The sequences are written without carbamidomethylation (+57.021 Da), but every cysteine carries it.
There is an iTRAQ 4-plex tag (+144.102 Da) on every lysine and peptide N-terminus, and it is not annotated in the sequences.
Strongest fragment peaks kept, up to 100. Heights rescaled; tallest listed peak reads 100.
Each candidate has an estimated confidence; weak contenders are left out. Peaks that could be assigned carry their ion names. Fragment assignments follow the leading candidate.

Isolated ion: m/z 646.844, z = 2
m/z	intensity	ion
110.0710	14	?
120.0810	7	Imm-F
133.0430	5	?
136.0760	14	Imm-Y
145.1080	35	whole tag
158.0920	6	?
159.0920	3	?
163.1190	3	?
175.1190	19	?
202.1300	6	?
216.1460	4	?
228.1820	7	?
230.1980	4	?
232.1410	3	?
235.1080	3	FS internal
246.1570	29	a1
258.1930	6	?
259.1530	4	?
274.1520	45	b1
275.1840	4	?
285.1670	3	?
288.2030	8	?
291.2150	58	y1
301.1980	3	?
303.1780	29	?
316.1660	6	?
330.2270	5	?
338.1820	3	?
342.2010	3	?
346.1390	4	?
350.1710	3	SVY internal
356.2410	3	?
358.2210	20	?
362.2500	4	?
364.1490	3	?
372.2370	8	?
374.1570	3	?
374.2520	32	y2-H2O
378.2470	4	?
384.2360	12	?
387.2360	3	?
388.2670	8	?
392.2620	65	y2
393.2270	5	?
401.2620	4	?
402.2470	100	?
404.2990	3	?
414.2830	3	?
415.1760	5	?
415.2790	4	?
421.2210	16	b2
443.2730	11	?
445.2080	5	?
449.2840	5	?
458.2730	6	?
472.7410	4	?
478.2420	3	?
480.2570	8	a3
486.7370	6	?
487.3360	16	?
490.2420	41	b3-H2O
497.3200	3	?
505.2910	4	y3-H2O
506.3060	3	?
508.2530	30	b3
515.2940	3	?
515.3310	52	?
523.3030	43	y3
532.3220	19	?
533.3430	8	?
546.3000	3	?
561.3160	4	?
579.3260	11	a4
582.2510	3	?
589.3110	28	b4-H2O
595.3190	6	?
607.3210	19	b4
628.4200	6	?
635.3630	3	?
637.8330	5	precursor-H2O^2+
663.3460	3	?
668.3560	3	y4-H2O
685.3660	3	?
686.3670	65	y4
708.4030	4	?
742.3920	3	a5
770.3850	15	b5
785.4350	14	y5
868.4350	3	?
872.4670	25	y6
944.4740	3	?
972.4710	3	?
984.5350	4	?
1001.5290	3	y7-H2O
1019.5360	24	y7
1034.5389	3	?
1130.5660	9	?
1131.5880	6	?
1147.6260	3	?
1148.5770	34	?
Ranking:
  EFSVYMTK | very high
Theoretical neutral mass: 1291.6726 Da
Matched intensity: 52%
Backbone bonds with an ion: 7 of 7
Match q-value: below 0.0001
From protein: Aspartate aminotransferase, mitochondrial (Got2, P05202)
Neutral mass: 1291.673 Da
Order not shown by the fragments: none

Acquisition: Organism of origin: Mus musculus. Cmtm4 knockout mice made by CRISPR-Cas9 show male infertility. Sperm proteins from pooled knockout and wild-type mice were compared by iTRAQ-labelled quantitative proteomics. Protein digestion was performed with trypsin. Instrument: Q Exactive.